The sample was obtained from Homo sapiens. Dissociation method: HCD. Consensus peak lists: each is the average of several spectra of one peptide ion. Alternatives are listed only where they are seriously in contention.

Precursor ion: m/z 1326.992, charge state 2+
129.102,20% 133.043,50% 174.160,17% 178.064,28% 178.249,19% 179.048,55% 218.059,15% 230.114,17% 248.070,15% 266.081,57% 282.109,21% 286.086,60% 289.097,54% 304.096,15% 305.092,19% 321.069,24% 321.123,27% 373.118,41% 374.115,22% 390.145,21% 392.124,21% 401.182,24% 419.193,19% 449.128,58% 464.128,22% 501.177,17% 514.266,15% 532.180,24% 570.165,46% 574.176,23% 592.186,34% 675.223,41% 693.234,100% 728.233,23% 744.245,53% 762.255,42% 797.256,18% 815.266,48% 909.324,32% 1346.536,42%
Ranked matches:
- [Acetyl]-TC[Carbamidomethyl]C[Carbamidomethyl]QTSFC[Carbamidomethyl]GYPSFSISGTC[Carbamidomethyl]GSSC[Carbamidomethyl] [0.90]
Modifications: acetylation on the N-terminus, carbamidomethylation on C2, carbamidomethylation on C3, carbamidomethylation on C8, carbamidomethylation on C19 and carbamidomethylation on C23; Formula: C106H157N29O41S5; Theoretical neutral mass: 2651.9695 Da; Cleavages seen: 10 of 22; Protein match: Keratin-associated protein 1-5 (KRTAP1-5, Q9BYS1); Residues: 2-24; Residues whose order the peaks leave open: T1-C2, S6-Y10, P11-I15, G17-T18, C19-S21
Identified fragments: [(133.04, "immonium C(cam)"), (179.05, "y1"), (218.06, "internal C[Carbamidomethyl]G"), (230.11, "internal QT"), (248.07, "y2-H2O"), (266.08, "y2"), (286.09, "b2-H2O"), (289.10, "internal C[Carbamidomethyl]Q"), (304.10, "b2"), (305.09, "internal C[Carbamidomethyl]GS"), (321.07, "internal C[Carbamidomethyl]C[Carbamidomethyl]"), (390.15, "internal C[Carbamidomethyl]QT"), (392.12, "y4-H2O"), (419.19, "internal PSFS"), (449.13, "internal C[Carbamidomethyl]C[Carbamidomethyl]Q"), (464.13, "b3"), (570.17, "y5"), (574.18, "b4-H2O"), (592.19, "b4"), (675.22, "b5-H2O"), (693.23, "b5"), (728.23, "y7"), (762.26, "b6-H2O"), (797.26, "y8-H2O"), (815.27, "y8"), (909.32, "b7-H2O"), (1346.54, "y13")]